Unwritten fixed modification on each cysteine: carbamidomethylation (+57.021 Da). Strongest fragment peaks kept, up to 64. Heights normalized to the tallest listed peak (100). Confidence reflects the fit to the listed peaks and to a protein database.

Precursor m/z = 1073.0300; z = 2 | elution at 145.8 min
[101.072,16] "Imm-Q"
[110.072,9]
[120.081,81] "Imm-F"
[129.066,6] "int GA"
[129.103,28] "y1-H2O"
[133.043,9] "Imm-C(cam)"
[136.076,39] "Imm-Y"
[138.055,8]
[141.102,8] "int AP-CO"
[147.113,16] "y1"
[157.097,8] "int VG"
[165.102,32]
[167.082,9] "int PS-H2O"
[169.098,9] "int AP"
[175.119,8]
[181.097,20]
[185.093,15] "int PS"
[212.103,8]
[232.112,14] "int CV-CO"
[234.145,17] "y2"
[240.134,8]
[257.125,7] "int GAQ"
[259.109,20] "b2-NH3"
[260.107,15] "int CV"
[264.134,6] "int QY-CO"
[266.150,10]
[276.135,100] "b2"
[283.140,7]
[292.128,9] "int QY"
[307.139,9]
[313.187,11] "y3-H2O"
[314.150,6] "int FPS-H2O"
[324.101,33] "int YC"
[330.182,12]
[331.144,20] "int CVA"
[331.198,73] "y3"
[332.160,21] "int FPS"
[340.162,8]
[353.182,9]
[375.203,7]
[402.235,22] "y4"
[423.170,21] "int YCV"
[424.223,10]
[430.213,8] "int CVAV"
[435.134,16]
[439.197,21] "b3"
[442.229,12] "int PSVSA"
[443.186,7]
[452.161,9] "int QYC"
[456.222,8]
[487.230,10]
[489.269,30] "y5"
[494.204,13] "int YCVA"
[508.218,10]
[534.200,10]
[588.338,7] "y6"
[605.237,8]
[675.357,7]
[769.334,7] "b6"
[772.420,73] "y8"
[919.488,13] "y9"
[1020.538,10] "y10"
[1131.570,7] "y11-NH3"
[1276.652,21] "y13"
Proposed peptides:
1) FQYCVAVGAQTFPSVSAPSK with an M+1 precursor: 0.90
PTMs: only the fixed ones
Formula: C97H146N24O29S
Calculated monoisotopic mass: 2143.0408 Da
Bonds covered: 13 of 19
Neutral mass: 2144.045 Da (M+1 peak)
Residues whose order the peaks leave open: F1-Q2, C4-A6, G8-Q10, P13-S14

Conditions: Organism(s): Homo sapiens. Digestion was done with trypsin. Fragmentation mode: HCD.